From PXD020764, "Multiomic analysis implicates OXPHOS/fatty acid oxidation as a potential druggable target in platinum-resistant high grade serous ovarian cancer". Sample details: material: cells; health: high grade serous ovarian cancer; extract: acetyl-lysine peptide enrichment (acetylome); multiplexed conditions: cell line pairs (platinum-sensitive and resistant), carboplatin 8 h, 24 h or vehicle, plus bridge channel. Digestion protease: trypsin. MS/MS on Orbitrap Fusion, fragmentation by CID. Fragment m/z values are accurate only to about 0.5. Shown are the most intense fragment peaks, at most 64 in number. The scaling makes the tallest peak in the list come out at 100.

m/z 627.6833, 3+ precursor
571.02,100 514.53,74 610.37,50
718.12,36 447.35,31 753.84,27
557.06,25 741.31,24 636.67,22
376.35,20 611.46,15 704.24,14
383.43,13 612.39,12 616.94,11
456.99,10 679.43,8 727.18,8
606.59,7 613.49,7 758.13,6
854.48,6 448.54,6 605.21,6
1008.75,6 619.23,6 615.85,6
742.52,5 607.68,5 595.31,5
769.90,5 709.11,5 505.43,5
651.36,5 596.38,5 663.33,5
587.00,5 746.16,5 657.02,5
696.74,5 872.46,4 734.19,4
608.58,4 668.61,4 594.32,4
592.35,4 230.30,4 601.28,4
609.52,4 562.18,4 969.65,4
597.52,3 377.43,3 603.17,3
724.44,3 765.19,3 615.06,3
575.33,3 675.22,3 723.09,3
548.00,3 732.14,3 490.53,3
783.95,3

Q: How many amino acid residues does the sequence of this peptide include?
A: 11 residues in total.

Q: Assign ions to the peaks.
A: 571.02 [b7++], 514.53 [b6++], 610.37 [y3], 718.12 [b9++], 447.35 [y2], 753.84 [b10++], 741.31 [y4], 636.67 [b8++], 376.35 [y1], 611.46 [y3 isotope], 383.43 [b4++], 456.99 [b5++], 854.48 [y5], 448.54 [y2 isotope], 595.31 [b3], 769.90 [y10++], 592.35 [y3-H2O], 969.65 [y6], 377.43 [y1 isotope]

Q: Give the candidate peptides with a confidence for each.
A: {"(tmt)-LDHK(ac)FDLMYAK(tmt)": "confident, 99%"}

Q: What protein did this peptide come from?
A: Tubulin alpha chain-like 3 (TUBAL3, A6NHL2), residues 398 to 408 (shared; other genes: 6).